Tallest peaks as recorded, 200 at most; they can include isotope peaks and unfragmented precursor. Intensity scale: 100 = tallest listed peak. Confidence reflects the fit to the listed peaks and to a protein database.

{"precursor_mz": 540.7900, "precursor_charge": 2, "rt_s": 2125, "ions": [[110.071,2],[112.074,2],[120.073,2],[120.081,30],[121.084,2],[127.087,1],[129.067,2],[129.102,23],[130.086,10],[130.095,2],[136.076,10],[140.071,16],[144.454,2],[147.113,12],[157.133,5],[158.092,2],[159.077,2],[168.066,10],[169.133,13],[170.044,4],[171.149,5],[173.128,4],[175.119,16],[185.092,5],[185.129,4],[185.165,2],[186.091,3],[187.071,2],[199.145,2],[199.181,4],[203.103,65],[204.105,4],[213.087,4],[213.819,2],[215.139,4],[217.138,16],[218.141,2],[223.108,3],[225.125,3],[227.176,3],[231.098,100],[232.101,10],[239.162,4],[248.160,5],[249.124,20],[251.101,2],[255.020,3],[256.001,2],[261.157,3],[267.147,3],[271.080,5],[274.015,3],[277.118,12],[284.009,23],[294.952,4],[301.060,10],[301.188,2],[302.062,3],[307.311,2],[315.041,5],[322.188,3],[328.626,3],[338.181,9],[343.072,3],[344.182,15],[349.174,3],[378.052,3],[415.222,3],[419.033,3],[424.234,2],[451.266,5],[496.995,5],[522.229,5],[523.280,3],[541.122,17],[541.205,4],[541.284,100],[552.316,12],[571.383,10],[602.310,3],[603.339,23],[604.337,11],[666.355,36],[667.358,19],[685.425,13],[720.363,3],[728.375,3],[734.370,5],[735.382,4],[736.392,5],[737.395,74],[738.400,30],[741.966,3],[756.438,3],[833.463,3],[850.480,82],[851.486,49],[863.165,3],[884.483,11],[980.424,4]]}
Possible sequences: {"TEIANTLYR": "99%"}
Modifications: none
Formula: C47H77N13O16
Error: +4.0 ppm
Intensity explained: 50%
Protein match: Exosome complex component RRP42 (EXOSC7, Q15024)
Residues: 103-111
Annotation: 136.076 immonium Y, 157.133 IA-28 internal, 158.092 y1-17, 175.119 y1, 185.129 IA internal, 203.103 a2, 204.105 a2 isotope, 213.087 b2-18, 215.139 TL internal, 231.098 b2, 232.101 b2 isotope, 338.181 y2, 344.182 b3, 415.222 b4, 451.266 y3, 552.316 y4, 666.355 y5, 667.358 y5 isotope, 720.363 y6-17, 737.395 y6, 738.400 y6 isotope, 850.480 y7, 851.486 y7 isotope

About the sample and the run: Sample: Homo sapiens. Precursors were fragmented using HCD.